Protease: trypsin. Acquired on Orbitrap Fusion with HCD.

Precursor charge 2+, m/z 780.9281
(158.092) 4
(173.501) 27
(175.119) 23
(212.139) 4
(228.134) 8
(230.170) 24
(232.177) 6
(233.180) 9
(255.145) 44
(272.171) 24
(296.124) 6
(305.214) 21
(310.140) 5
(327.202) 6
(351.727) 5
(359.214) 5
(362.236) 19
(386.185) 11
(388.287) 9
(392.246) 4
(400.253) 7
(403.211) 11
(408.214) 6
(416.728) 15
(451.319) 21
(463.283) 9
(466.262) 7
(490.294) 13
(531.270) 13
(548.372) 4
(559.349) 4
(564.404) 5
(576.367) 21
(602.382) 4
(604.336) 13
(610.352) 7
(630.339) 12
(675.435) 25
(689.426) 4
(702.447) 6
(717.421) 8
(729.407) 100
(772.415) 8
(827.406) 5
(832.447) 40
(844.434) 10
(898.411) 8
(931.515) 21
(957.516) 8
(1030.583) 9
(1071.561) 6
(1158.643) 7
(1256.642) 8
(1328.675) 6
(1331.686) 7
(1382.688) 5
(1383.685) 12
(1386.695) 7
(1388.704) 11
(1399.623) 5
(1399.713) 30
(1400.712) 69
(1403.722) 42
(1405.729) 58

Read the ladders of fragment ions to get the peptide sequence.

The precursor m/z of 780.9281 at charge 2+ translates to a neutral mass of 1559.842 Da.

y series (read from the C-terminus; start 19.018, water plus a proton):
y1 175.119: +156.101 = R
y2 272.171: +97.052 = P
y3 403.211: +131.040 = M
y4 531.270: +128.059 = Q
y5 630.339: +99.069 = V
y6 729.407: +99.068 = V
y7 844.434: +115.027 = D
y8 957.516: +113.082 = L/I
y9 1071.561: +114.045 = N
What is left from the last y ion to MH+: 489.29 = a gap that fits A + N, or G + Q, after taking off the terminal +304.21 (order open)

Reading from the N-terminal end, the b series starts at a proton (1.007):
b1 362.236: +361.229 = G with the terminal +304.21
b2 490.294: +128.058 = Q
b3 604.336: +114.042 = N
b4 717.421: +113.085 = L/I
b5 832.447: +115.026 = D
b6 931.515: +99.068 = V
b7 1030.583: +99.068 = V
b8 1158.643: +128.060 = Q
Remainder from the last b ion to MH+ minus water: 384.20 = an unresolved gap

matched_peptide = [TMTpro]-GQNLDVVQMPR; calculated_mass = 1559.841 Da. The mass differences alone cannot distinguish L from I.

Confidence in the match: firm
Marked peaks:
158.092,y1-NH3
175.119,y1
228.134,int(NL)
255.145,y2-NH3
272.171,y2
305.214,whole tag
327.202,int(VVQ)
362.236,b1
386.185,y3-NH3
403.211,y3
490.294,b2
531.270,y4
604.336,b3
630.339,y5
689.426,a4
717.421,b4
729.407,y6
772.415,prec-NH3^2+
827.406,y7-NH3
832.447,b5
844.434,y7
931.515,b6
957.516,y8
1030.583,b7
1071.561,y9
1158.643,b8